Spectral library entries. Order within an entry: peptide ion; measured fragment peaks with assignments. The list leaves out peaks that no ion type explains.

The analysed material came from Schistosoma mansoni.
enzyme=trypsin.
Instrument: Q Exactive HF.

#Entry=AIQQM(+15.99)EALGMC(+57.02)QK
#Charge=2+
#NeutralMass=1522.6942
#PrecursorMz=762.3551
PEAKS
129.102;0.15 "y1-18"
147.113;0.14 "y1"
157.134;0.59 "a2"
185.128;0.12 "b2"
313.185;0.08 "b3"
435.202;0.51 "y3"
623.263;1.00 "y5"
661.285;0.15 "y11-18^2"
736.346;0.66 "y6"
807.384;0.52 "y7"
936.434;0.27 "y8"
1019.461;0.15 "y9-64"
Probability: 99%

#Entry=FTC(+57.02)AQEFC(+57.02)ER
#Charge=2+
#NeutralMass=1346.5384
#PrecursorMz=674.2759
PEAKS
101.071;0.07 "imm. Q"
133.043;0.28 "imm. C(cam)"
175.119;0.15 "y1"
204.079;0.11 "int(C(+57.02)A-28)"
221.128;0.25 "a2"
231.113;0.06 "b2-18"
232.075;0.08 "int(C(+57.02)A)"
249.123;0.08 "b2"
258.108;0.02 "int(QE)"
262.085;0.07 "int(TC(+57.02))"
304.162;0.05 "y2"
333.123;0.02 "int(TC(+57.02)A)"
360.133;0.08 "int(C(+57.02)AQ)"
391.143;0.15 "b3-18"
409.154;0.03 "b3"
447.164;0.08 "y3-17"
464.191;0.17 "y3"
489.176;0.03 "int(C(+57.02)AQE)"
611.260;0.56 "y4"
722.292;0.07 "y5-18"
740.302;0.54 "y5"
850.350;0.07 "y6-18"
851.336;0.21 "y6-17"
868.361;0.73 "y6"
939.394;1.00 "y7"
1082.406;0.08 "y8-17"
1099.428;0.81 "y8"
1200.478;0.10 "y9"
Probability: 99%

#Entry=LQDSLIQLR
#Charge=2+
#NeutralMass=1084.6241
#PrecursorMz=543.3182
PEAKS
84.045;0.06 "imm. Q-17"
86.097;1.00 "imm. L/I"
101.071;0.05 "imm. Q"
175.119;0.39 "y1"
225.123;0.03 "b2-17"
242.149;0.06 "b2"
416.262;0.03 "y3"
529.347;0.05 "y4"
642.432;0.04 "y5"
729.462;0.09 "y6"
844.485;0.46 "y7"
955.516;0.04 "y8-17"
Probability: 99%